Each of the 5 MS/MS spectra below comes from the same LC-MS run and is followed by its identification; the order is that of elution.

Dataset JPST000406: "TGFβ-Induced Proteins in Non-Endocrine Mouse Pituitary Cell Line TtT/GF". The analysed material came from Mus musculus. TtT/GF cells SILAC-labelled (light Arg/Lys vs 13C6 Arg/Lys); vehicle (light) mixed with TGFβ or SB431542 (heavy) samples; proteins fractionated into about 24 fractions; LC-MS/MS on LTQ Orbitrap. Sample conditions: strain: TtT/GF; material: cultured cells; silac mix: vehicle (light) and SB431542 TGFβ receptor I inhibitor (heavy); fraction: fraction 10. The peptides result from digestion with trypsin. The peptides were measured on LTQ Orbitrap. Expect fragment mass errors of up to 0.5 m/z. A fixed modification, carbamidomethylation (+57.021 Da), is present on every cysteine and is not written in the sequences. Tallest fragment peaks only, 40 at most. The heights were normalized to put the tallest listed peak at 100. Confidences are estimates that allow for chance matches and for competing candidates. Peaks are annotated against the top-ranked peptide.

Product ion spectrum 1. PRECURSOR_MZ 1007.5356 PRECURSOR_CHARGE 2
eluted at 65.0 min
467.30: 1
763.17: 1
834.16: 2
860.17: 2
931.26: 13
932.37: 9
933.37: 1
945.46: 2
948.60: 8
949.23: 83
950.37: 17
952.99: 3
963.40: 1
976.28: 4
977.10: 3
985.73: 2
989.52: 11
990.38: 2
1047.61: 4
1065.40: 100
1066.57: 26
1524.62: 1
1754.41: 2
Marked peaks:
1065.40,y10
949.23,b8
1066.57,y10+i
931.26,b8-H2O
932.37,b8-H2O+i
1047.61,y10-H2O
834.16,b7
763.17,b6
1524.62,y14
Interpretation: R[Label:13C(6)]PTEICADPQFIIGGATR[Label:13C(6)]
P(correct): 90%
Lower-ranked matches: none found
Modifications: a heavy SILAC label on R1 and a heavy SILAC label on R18; Precursor mass error: +3.1 ppm; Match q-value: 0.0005; Source protein: Calpain-2 catalytic subunit (Capn2, O08529); Protein's organism: Mus musculus; Precursor neutral mass: 2013.057 Da; Order not fixed by the main ion series: R1-E4, I5-C6, P9-R18

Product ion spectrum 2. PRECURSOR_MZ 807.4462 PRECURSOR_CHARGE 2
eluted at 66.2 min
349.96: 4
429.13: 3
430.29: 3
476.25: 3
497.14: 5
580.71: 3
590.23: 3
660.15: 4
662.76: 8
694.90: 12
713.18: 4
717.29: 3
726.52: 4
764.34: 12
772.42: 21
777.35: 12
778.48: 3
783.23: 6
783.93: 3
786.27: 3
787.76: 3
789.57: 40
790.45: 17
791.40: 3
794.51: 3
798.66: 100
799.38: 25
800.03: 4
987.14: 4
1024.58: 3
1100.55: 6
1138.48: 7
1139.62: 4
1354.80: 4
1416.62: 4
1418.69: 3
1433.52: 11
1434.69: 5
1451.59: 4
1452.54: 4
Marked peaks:
798.66,parent-H2O^2
799.38,parent-NH3^2
1433.52,b13
1138.48,y10
1100.55,b10
497.14,y4-NH3
1451.59,y13
1139.62,y10+i
1452.54,y13+i
1416.62,b13-NH3
349.96,y3-NH3
476.25,b4
590.23,b5
1024.58,y9
Interpretation: R[Label:13C(6)]PSENLGQVLFGER[Label:13C(6)]
P(correct): 99%
Lower-ranked matches: none found
Modifications: a heavy SILAC label on R1 and a heavy SILAC label on R14; Precursor mass error: +3.4 ppm; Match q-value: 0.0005; Source protein: Transmembrane 9 superfamily member 2 (Tm9sf2, P58021); Protein's organism: Mus musculus; Precursor neutral mass: 1612.878 Da; Order not fixed by the main ion series: P2-E4, L6-L10, F11-E13

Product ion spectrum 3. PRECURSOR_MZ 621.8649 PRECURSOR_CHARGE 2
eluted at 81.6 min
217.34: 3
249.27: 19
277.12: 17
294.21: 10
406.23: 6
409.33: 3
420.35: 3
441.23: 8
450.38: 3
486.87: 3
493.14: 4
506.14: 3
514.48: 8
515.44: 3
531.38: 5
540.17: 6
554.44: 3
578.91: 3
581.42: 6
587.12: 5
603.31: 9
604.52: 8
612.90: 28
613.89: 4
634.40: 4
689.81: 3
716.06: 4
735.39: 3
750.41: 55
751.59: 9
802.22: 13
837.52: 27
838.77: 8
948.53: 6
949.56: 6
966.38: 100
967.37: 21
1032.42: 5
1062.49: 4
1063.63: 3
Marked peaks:
966.38,y8
750.41,y6
612.90,parent-H2O^2
837.52,y7
967.37,y8+i
249.27,a2
277.12,b2
802.22,b7
294.21,y2
751.59,y6+i
441.23,y3
948.53,y8-H2O
406.23,b3
493.14,b4
554.44,y4
Interpretation: YIESPVLFLR[Label:13C(6)]
P(correct): 99%
Lower-ranked matches: none found
Modifications: a heavy SILAC label on R10; Precursor mass error: +3.0 ppm; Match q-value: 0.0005; Source protein: Tubulin--tyrosine ligase-like protein 12 (Ttll12, Q3UDE2); Protein's organism: Mus musculus; Precursor neutral mass: 1241.715 Da; Order not fixed by the main ion series: Y1-I2, P5-V6, L9-R10

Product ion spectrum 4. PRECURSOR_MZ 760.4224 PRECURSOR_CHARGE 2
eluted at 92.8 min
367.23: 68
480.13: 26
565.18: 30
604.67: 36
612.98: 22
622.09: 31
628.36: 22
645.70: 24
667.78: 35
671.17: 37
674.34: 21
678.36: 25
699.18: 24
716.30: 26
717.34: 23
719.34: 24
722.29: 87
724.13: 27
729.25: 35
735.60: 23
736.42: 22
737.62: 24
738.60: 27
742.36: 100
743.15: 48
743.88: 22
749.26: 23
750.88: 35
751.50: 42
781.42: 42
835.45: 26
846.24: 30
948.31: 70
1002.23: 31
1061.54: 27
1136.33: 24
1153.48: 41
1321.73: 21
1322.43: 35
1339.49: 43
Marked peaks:
722.29,y5
948.31,y7
367.23,y2
1339.49,b11
751.50,parent-H2O^2
1153.48,b10
1061.54,y8
835.45,y6
480.13,y3
645.70,y10^2
1136.33,b10-NH3
1321.73,b11-H2O
Interpretation: DNTQLLINQLWR[Label:13C(6)]
P(correct): 99%
Lower-ranked matches: none found
Modifications: a heavy SILAC label on R12; Precursor mass error: +3.4 ppm; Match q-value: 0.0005; Source protein: Ribosome biogenesis regulatory protein homolog (Rrs1, Q9CYH6); Protein's organism: Mus musculus; Precursor neutral mass: 1518.830 Da; Order not fixed by the main ion series: D1-N2, T3-Q4, N8-Q9

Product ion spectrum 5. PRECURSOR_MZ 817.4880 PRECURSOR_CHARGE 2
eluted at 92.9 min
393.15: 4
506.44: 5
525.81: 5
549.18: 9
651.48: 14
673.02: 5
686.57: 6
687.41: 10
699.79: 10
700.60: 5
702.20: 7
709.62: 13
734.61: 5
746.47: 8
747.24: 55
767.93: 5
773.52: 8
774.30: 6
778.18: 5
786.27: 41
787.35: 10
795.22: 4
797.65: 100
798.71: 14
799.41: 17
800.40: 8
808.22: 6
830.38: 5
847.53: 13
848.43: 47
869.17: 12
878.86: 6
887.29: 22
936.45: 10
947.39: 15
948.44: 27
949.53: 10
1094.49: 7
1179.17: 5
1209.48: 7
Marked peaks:
747.24,y7
848.43,y8
786.27,b7
887.29,b8
947.39,y9
687.41,b6
787.35,b7+i
549.18,y5
1094.49,y10
1209.48,y11
808.22,parent-H2O^2
767.93,y14^2
830.38,y8-H2O
Interpretation: VLVLDFVTPTPLGTR[Label:13C(6)]
P(correct): 99%
Lower-ranked matches: none found
Modifications: a heavy SILAC label on R15; Precursor mass error: +4.2 ppm; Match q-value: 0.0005; Source protein: Thioredoxin reductase 1, cytoplasmic (Txnrd1, Q9JMH6); Protein's organism: Mus musculus; Precursor neutral mass: 1632.961 Da; Order not fixed by the main ion series: L2-L4, P9-T10, P11-R15